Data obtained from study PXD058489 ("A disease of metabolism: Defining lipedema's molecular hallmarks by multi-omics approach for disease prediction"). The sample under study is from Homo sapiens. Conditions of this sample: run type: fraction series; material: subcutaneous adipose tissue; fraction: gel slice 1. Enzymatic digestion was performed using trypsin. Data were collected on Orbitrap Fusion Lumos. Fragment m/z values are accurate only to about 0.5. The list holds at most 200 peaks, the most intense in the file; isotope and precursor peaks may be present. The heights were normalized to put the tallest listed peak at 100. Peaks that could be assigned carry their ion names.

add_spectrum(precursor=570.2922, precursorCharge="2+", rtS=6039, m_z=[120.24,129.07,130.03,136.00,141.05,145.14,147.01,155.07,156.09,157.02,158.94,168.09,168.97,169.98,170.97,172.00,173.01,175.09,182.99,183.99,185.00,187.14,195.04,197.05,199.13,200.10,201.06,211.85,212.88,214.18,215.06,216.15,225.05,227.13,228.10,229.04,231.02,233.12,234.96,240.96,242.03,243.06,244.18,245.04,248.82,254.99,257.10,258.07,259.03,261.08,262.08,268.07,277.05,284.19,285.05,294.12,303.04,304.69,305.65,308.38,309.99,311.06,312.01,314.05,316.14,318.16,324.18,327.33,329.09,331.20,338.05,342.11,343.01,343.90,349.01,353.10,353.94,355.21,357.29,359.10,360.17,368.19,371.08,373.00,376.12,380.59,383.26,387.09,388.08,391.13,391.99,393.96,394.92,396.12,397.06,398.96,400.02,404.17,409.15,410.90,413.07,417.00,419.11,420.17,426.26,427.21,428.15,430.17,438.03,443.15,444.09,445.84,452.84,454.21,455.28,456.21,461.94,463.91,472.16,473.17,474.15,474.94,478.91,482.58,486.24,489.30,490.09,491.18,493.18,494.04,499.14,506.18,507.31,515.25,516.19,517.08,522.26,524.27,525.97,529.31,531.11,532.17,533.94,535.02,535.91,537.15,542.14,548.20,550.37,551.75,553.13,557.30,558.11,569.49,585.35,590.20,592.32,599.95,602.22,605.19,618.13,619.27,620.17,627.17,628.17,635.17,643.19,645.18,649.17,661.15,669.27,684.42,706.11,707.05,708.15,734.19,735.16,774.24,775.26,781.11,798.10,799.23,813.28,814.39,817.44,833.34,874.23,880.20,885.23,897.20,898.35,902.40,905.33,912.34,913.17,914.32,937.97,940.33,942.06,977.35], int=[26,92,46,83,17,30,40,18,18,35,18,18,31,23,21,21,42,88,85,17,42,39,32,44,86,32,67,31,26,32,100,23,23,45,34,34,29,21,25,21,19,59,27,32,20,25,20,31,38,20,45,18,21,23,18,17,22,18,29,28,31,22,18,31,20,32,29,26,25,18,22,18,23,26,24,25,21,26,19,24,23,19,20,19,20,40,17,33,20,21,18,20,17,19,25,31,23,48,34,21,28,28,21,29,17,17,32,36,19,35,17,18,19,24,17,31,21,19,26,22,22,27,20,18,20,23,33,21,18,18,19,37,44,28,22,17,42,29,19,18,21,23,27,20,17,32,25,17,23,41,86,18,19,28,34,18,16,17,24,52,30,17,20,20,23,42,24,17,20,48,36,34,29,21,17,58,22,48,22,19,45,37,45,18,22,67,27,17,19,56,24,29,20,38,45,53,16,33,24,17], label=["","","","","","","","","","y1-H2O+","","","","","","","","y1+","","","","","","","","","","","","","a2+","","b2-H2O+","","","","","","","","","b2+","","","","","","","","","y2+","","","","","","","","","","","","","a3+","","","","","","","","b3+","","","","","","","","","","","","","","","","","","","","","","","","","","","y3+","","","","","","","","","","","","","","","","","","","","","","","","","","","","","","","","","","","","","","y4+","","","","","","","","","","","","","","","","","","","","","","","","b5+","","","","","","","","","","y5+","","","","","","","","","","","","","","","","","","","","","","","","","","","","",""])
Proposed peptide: EIVEM[Oxidation]LFSR
ID confidence: probable
PTMs: oxidation on M5 | Formula: C50H82N12O16S | Calculated monoisotopic mass: 1138.5692 Da | Explained intensity: 9% | Backbone bonds with an ion: 7 of 8 | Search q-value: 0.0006 | From protein: Superkiller complex protein 2 (SKIC2, Q15477) | Position in protein: 645-653 | Species: Homo sapiens | Precursor neutral mass: 1138.570 Da | Order not shown by the fragments: E1-I2